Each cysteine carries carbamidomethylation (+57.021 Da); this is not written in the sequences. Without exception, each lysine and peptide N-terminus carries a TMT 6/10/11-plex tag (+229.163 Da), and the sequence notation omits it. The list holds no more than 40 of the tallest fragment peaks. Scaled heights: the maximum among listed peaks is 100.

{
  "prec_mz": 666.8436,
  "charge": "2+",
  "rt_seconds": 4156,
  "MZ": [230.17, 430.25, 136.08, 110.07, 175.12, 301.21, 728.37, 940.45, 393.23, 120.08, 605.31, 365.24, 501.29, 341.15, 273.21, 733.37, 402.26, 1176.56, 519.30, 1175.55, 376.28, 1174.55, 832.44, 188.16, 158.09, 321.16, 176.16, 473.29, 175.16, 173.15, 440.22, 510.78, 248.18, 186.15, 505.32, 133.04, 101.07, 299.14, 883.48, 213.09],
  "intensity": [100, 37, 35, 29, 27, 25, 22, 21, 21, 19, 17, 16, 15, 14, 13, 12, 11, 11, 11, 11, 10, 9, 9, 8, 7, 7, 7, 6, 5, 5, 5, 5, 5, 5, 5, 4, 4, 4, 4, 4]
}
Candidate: YPDQVYYR (75%)
Neutral mass: 1331.673 Da
Interpreted peaks: 101.07: Q immonium | 136.08: Y immonium | 158.09: y_1-NH3 | 175.12: y_1 | 230.17: tag ion | 321.16: y_2-NH3 | 341.15: int(PDQ) | 365.24: a_1 | 393.23: b_1 | 440.22: int(PDQV) | 605.31: b_3 | 728.37: y_5 | 733.37: b_4 | 832.44: b_5 | 940.45: y_7

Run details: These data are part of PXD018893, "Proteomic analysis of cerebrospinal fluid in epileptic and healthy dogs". The sample was prepared from Canis lupus familiaris. Sample conditions: material: cerebrospinal fluid. Enzyme: trypsin. Data were collected on Q Exactive Plus.